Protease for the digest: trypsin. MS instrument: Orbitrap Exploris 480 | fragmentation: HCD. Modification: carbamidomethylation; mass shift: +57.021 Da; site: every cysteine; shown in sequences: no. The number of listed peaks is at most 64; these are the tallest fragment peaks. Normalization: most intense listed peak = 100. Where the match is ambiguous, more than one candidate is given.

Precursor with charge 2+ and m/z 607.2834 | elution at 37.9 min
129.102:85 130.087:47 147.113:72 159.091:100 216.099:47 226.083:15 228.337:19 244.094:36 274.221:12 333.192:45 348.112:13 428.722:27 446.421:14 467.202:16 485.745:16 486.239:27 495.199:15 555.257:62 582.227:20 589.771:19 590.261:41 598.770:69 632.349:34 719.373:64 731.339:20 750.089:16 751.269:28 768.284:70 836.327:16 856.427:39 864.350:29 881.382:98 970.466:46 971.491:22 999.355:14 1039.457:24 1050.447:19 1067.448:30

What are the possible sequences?
NENHSGELWK - high, 99%

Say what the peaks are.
{"129.102": "y_1-H2O", "130.087": "y_1-NH3", "147.113": "y_1", "159.091": "imm(W)", "216.099": "a_2", "226.083": "b_2-H2O", "244.094": "b_2", "333.192": "y_2", "428.722": "y_7++", "467.202": "a_4", "485.745": "y_8++", "495.199": "b_4", "582.227": "b_5", "598.770": "prec-NH3++", "632.349": "y_5", "719.373": "y_6", "751.269": "b_7-NH3", "768.284": "b_7", "856.427": "y_7", "864.350": "b_8-NH3", "881.382": "b_8", "970.466": "y_8", "1039.457": "a_9", "1050.447": "b_9-NH3", "1067.448": "b_9"}